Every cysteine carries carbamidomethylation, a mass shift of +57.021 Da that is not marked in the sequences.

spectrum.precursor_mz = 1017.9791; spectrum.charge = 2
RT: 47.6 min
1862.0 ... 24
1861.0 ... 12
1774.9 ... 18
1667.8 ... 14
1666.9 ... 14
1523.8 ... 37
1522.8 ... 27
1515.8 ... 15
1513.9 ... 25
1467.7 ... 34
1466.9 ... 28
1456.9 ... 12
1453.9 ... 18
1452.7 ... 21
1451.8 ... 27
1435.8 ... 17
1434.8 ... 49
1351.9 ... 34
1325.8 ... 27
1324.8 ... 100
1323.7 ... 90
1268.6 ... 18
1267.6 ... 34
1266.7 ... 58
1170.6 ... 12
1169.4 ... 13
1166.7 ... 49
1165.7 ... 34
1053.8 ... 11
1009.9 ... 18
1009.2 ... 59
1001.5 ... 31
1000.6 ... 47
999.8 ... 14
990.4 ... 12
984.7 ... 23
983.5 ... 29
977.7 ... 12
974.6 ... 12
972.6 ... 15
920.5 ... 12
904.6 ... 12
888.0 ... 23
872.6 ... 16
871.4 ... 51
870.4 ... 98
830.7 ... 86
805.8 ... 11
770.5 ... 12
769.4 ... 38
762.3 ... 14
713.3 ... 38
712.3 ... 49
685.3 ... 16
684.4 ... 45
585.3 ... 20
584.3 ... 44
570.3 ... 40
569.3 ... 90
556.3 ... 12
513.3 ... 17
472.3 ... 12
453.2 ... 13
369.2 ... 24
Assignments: 369.2: y3, 513.3: b4, 556.3: a5, 569.3: y5, 570.3: y5 13C, 584.3: b5, 585.3: b5 13C, 684.4: y6, 685.3: y6 13C, 712.3: b6, 769.4: b7, 770.5: b7 13C, 830.7: y14^2, 870.4: y7, 871.4: y7 13C, 888.0: y15^2, 983.5: y8, 1009.2: precursor-H2O^2, 1165.7: b10, 1266.7: y10, 1267.6: y10 13C, 1323.7: y11, 1351.9: b11, 1451.8: y12, 1452.7: y12 13C, 1466.9: b12, 1522.8: y13, 1666.9: b14, 1667.8: b14 13C, 1774.9: y15, 1861.0: b16
Potential peptides: {"FIDHAQGPWIWDAEGHR": "90%"}
Mods: none | Calculated monoisotopic mass: 2033.9496 Da | Explained intensity: 60% | Cleavages seen: 12 of 16 | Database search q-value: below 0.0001 | Observed mass: 2033.944 Da | Order not fixed by the main ion series: F1-I2, P8-W9, A13-E14, G15-H16

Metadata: Sample from Cutibacterium granulosum DSM 20700. The protease here was trypsin. Fragmentation: CID; instrument: Orbitrap Fusion Lumos. Fragment masses are of low resolution, good to about 0.5 m/z.